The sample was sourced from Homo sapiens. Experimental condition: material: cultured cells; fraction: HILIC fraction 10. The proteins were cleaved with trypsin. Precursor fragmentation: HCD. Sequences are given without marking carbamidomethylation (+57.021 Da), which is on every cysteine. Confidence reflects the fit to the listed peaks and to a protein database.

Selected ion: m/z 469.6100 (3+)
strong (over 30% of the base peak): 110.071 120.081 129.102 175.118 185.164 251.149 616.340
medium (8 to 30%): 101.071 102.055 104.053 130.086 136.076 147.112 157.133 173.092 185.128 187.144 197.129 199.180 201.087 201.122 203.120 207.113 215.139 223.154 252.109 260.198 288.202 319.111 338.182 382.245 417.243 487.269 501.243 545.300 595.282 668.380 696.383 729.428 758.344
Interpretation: HLGKLELAQELR 99%
Formula: C62H107N19O18
Calculated mass: 1405.8041 Da
Cleavages seen: 7 of 11
Assigned peaks: {"imm. Q": 101.071, "imm. E": 102.055, "imm. H": 110.071, "y1": 175.118, "a2": 223.154, "b2": 251.149, "y2": 288.202, "y3": 417.243, "y4": 545.300, "y5": 616.340, "y6": 729.428}